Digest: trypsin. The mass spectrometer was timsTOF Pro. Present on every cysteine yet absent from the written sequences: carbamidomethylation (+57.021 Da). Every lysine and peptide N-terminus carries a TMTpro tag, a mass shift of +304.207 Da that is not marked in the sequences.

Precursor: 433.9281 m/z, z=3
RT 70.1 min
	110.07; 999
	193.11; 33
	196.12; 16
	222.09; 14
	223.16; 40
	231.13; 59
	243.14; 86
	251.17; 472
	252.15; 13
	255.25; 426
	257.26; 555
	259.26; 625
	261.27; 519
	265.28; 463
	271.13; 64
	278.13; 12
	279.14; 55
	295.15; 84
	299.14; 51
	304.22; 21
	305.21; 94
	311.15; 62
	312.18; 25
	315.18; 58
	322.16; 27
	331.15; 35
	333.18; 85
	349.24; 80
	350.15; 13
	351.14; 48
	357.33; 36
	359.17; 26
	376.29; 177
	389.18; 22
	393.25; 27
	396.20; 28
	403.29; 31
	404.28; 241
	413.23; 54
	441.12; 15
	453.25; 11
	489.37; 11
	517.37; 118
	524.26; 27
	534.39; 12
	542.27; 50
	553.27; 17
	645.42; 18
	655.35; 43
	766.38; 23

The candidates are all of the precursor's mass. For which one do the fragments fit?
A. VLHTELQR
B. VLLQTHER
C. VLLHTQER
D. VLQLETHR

Option: D; peptide: VLQLETHR. Matched b and y ions per candidate: 2 for A, 3 for B, 2 for C and 7 for D.

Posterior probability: 0.99
Identified fragments:
m/z 312.18: y2
m/z 413.23: y3
m/z 542.27: y4
m/z 655.35: y5
m/z 404.28: b1
m/z 517.37: b2
m/z 645.42: b3
m/z 295.15: y2-NH3
m/z 396.20: y3-NH3
m/z 524.26: y4-H2O
m/z 766.38: y6-NH3
m/z 376.29: a1
m/z 489.37: a2
m/z 110.07: immonium H
m/z 305.21: cleaved tag